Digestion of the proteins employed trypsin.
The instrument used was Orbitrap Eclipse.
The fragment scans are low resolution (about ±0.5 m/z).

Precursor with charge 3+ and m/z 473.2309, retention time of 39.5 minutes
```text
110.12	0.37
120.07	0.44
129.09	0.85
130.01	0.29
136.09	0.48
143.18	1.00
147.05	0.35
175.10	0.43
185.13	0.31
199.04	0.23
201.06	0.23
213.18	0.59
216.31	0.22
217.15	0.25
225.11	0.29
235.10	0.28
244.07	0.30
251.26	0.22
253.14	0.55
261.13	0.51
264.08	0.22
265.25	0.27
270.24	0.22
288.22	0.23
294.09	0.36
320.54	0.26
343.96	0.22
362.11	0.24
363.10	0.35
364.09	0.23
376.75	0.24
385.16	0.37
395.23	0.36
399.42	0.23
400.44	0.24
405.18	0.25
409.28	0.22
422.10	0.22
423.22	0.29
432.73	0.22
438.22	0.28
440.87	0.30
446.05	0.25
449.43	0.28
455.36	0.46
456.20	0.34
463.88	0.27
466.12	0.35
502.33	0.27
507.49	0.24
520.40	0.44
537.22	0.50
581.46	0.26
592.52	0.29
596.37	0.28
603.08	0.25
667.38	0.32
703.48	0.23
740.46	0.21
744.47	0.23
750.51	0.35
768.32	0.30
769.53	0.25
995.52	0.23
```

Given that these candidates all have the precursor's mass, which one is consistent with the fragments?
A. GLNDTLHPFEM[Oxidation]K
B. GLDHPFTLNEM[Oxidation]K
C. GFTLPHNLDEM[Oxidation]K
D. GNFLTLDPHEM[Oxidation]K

The answer is B.

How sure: 0.99
Ions assigned:
- immonium H, 110.12
- immonium F, 120.07
- y1-H2O, 129.09
- a2, 143.18
- y1, 147.05
- y2, 294.09
- b7^2, 385.16
- b4-H2O or y3-H2O, 405.18
- y3 or b4, 423.22
- y4, 537.22
- b6, 667.38
- b7, 768.32
- y8 or b9, 995.52